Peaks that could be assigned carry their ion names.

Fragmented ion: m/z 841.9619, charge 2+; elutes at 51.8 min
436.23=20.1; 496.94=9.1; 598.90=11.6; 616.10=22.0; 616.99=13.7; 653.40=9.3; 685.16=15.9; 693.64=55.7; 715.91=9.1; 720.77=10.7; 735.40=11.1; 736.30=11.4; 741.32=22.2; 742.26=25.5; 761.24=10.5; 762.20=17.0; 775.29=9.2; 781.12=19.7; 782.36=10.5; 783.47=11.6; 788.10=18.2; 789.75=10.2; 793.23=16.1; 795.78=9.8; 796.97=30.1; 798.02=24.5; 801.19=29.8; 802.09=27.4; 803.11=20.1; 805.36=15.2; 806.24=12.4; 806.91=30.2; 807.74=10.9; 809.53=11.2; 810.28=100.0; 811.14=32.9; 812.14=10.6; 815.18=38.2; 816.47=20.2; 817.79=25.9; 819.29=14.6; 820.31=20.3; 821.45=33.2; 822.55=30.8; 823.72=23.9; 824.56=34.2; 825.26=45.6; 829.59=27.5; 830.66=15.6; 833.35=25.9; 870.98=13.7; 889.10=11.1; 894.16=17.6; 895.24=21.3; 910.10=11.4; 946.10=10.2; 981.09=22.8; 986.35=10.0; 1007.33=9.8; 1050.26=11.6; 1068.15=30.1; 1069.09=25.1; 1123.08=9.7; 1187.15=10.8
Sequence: TVIM(+15.99)QSIISDVVHPK
Confidence: strong
Runners-up: nothing close
Modifications: oxidation on M4 | Cleavages seen: 0 of 14 | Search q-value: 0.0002 | Neutral mass: 1681.909 Da | Stretches of unproven order: T1-K15

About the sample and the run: Proteolysis was carried out with trypsin. Ion dissociation was performed by CID. Fragment masses are of low resolution, good to about 0.5 m/z.